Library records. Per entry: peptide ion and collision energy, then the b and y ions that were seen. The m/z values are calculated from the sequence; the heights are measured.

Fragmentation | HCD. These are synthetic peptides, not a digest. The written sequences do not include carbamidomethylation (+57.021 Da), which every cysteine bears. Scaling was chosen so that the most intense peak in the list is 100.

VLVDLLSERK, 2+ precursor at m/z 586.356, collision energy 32
147.113,3% y1+ / 213.160,100% b2+ / 303.214,9% y2+ / 312.228,6% b3+ / 316.690,1% y5++ / 373.232,10% y6++ / 427.255,15% b4+ / 430.745,11% y7++ /
432.257,5% y3+ / 480.280,40% y8++ / 519.289,40% y4+ / 536.822,26% y9++ / 540.339,5% b5+ / 632.373,43% y5+ / 745.457,38% y6+ / 860.484,76% y7+ /
959.552,83% y8+ / 1025.599,1% b9+ / 1072.636,8% y9+

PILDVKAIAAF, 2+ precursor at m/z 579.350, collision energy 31
166.086,48% y1+ / 211.144,100% b2+ / 237.123,26% y2+ / 308.160,4% y3+ / 324.228,12% b3+ / 360.226,3% y7++ / 369.231,8% b7++ / 421.245,2% y4+ /
425.773,3% b8++ / 439.255,19% b4+ / 461.292,6% b9++ / 492.282,1% y5+ / 496.811,9% b10++ / 538.324,16% b5+ / 620.377,7% y6+ / 666.419,7% b6+ /
719.445,14% y7+ / 737.456,17% b7+ / 834.472,13% y8+ / 850.540,8% b8+ / 921.577,11% b9+ / 947.556,40% y9+ / 992.614,7% b10+ / 1060.640,7% y10+

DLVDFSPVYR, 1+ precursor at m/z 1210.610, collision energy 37
175.119,42% y1+ / 229.118,42% b2+ / 328.187,15% b3+ / 338.182,13% y2+ / 443.214,18% b4+ / 534.303,29% y4+ / 590.282,3% b5+ / 621.336,9% y5+ /
677.314,3% b6+ / 768.404,100% y6+ / 883.431,5% y7+ / 1095.583,27% y9+

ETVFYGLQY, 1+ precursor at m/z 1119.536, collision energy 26
231.098,6% b2+ / 310.140,75% y2+ / 330.166,53% b3+ / 423.224,15% y3+ / 477.234,71% b4+ / 480.245,24% y4+ / 640.298,43% b5+ / 643.309,100% y5+ /
697.319,61% b6+ / 790.377,70% y6+ / 810.403,90% b7+ / 889.445,10% y7+ / 938.462,53% b8+

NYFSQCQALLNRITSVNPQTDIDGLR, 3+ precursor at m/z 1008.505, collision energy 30
175.119,27% y1+ / 278.114,67% b2+ / 345.224,73% y3+ / 425.182,73% b3+ / 507.764,33% y9++ / 573.336,27% y5+ / 789.410,13% y7+ / 842.952,27% y15++ /
899.974,27% y16++ / 956.516,40% y17++ / 1013.058,20% y18++ / 1014.521,100% y9+ / 1048.577,27% y19++ / 1112.606,20% y20++ / 1128.564,40% y10+ / 1192.621,20% y21++ /
1300.167,27% y23++ / 1314.665,13% y12+ / 1373.701,20% y24++ / 1415.713,13% y13+

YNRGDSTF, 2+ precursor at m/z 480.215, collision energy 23
166.086,89% y1+ / 267.134,18% y2+ / 278.114,3% b2+ / 347.151,1% b6++ / 354.166,3% y3+ / 397.675,9% b7++ / 434.215,4% b3+ / 491.236,1% b4+ /
606.263,17% b5+ / 682.315,5% y6+ / 693.295,25% b6+ / 794.343,100% b7+ / 796.358,7% y7+

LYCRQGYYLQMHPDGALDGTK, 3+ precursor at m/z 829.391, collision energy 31
147.113,30% y1+ / 248.160,5% y2+ / 277.155,5% b2+ / 305.182,38% y3+ / 420.209,12% y4+ / 437.219,8% y9++ / 471.219,5% b7++ / 505.749,10% y10++ /
533.293,5% y5+ / 552.750,15% b8++ / 593.286,5% b4+ / 609.292,8% b9++ / 661.352,22% y7+ / 673.322,12% b10++ / 721.345,5% b5+ / 738.842,5% b11++ /
773.372,2% y14++ / 776.378,12% y8+ / 778.366,2% b6+ / 807.371,15% b12++ / 873.431,100% y9+ / 883.414,5% y16++ / 913.411,15% b14++ / 941.430,22% b7+ /
941.922,5% b15++ / 977.440,15% b16++ / 1010.490,12% y10+ / 1033.982,5% b17++ / 1091.496,27% b18++ / 1104.493,25% b8+ / 1105.510,12% y19++ / 1120.007,8% b19++ /
1141.531,10% y11+ / 1217.577,22% b9+ / 1345.636,27% b10+ / 1476.676,43% b11+ / 1613.735,20% b12+